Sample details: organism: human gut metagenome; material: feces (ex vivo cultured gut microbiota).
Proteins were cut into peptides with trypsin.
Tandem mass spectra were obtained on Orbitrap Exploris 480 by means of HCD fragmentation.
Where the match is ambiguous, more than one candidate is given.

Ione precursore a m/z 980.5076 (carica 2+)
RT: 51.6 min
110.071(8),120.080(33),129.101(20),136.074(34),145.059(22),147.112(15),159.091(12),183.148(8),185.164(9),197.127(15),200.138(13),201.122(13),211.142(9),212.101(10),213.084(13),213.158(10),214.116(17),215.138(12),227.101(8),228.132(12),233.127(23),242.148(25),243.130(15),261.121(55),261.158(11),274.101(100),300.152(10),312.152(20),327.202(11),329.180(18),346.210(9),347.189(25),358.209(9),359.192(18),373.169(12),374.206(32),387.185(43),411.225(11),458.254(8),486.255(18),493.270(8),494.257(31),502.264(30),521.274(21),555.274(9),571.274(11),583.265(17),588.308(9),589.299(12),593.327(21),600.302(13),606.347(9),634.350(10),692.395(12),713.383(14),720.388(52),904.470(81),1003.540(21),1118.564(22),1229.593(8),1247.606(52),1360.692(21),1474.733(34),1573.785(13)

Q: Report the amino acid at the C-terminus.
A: Residue: lysine (K).

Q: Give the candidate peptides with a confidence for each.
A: SGEIVNIEDVPDVVFAEK (90%)

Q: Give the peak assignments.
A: 120.080 (F immonium) | 129.101 (y_1-H2O) | 145.059 (b_2) | 147.112 (y_1) | 185.164 (internal-IV-CO) | 197.127 (internal-VP) | 200.138 (internal-NI-CO) | 213.084 (internal-PD) | 213.158 (internal-IV) | 214.116 (internal-VN) | 215.138 (internal-EI-CO) | 228.132 (internal-NI) | 243.130 (internal-EI) | 274.101 (b_3) | 300.152 (internal-GEI) | 312.152 (internal-DVP) | 327.202 (internal-IVN) | 329.180 (y_3-H2O) | 346.210 (internal-VVF) | 347.189 (y_3) | 359.192 (a_4) | 387.185 (b_4) | 486.255 (b_5) | 493.270 (y_9-H2O++) | 494.257 (y_4) | 583.265 (b_6-NH3) | 593.327 (y_5) | 600.302 (b_6) | 692.395 (y_6) | 713.383 (b_7) | 904.470 (y_8) | 1003.540 (y_9) | 1118.564 (y_10) | 1229.593 (y_11-H2O) | 1247.606 (y_11) | 1360.692 (y_12) | 1474.733 (y_13) | 1573.785 (y_14)

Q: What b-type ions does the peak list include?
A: b2, b3, b4, b5, b6 and b7.

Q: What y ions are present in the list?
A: y1, y3, y4, y5, y6, y8, y9, y10, y11, y12, y13 and y14.